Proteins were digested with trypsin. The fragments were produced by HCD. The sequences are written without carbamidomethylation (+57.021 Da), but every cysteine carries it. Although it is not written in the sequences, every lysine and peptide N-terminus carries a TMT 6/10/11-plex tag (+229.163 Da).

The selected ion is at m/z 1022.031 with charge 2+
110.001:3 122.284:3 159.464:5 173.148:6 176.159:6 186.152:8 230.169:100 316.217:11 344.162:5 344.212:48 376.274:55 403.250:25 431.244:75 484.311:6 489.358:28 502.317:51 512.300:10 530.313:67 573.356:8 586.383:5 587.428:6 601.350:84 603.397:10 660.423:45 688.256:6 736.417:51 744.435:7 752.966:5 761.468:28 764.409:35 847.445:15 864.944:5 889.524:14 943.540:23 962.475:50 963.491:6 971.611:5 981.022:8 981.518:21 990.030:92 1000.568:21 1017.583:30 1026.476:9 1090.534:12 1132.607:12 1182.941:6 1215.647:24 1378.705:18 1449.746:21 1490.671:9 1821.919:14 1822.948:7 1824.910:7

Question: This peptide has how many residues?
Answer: Peptide length = 14 residues.

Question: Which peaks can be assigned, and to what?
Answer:
230.169,whole tag
316.217,a1
344.212,b1
376.274,y1
403.250,a2
431.244,b2
489.358,y2
502.317,a3
512.300,b3-H2O
530.313,b3
573.356,a4
601.350,b4
603.397,y3
660.423,y4
736.417,a5
744.435,y5-NH3
761.468,y5
764.409,b5
847.445,b6-CH4SO
889.524,y6
962.475,b7-CH4SO
990.030,precursor-CH4SO²⁺
1000.568,y7-NH3
1017.583,y7
1026.476,b7
1090.534,b8-CH4SO
1132.607,y8
1215.647,y9-CH4SO
1378.705,y10-CH4SO
1449.746,y11-CH4SO

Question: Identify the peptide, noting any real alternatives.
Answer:
  NSVAYM(ox)DQQTGNLK (prob. 99%)

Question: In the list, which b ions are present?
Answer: b1, b2, b3, b4, b5 and b7.

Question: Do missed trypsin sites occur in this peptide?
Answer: No missed cleavages.

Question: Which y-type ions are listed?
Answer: y1, y2, y3, y4, y5, y6, y7 and y8.

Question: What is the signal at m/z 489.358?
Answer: m/z 489.358 is y2: the last 2 residues (LK), charge 1+.